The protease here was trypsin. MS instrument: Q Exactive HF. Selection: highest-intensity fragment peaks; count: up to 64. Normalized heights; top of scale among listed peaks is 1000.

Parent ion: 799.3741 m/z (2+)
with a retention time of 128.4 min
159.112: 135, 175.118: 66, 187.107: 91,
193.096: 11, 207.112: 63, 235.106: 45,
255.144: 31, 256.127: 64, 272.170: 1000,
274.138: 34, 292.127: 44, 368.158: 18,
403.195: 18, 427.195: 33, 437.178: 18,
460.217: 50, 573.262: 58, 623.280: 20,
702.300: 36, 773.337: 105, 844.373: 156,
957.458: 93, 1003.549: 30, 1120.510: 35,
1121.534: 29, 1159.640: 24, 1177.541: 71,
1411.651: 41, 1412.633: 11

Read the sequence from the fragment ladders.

The neutral mass of the precursor (m/z 799.3741, 2+) is 1596.734 Da.

From a start of water plus a proton (19.018), the y ions read from the C-terminal end:
y1 175.118: +156.100 = R
y2 272.170: +97.052 = P
y? 573.262: +301.092 = tentatively D + W, order unknown
y? 702.300: +129.038 = E
y? 773.337: +71.037 = A
y? 844.373: +71.036 = A
y? 957.458: +113.085 = L/I
y? 1120.510: +163.052 = Y
y? 1177.541: +57.031 = G
y? 1411.651: +234.110 = tentatively A + Y, or F + S, or H + P, order unknown
From the final y ion to the whole peptide (MH+): 186.09 = tentatively W, or S + V, order unknown

b ions, from the N-terminus, starting at a proton (1.007):
b2 187.107: +186.100 = tentatively S + V, order unknown
b3 274.138: +87.031 = S

From b 274.138, y 1177.541 and the neutral mass: 147.07 = F

These singly charged ions give only part of the sequence: <186.100>SFGYLAAE<301.092>PR. Any L could be I.

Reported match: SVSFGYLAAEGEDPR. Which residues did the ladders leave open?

186.100 Da is SV, whose residues add up to 186.100.
301.092 Da is GED, whose residues add up to 301.091.
The peptide's calculated mass is 1596.742 Da.

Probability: 99%
Marked peaks:
- y1, 175.118
- y2, 272.170
- y5, 573.262
- y6, 702.300
- y7, 773.337
- y8, 844.373
- y9, 957.458
- y10, 1120.510
- y11, 1177.541
- y13, 1411.651
- b2, 187.107
- b3, 274.138
- y2-NH3, 255.144
- b3-H2O, 256.127
- b4-H2O, 403.195
- b5-H2O, 460.217
- b6-H2O, 623.280
- a2, 159.112
- internal SF-CO, 207.112
- internal SF, 235.106
- internal SFG, 292.127
- internal FGY, 368.158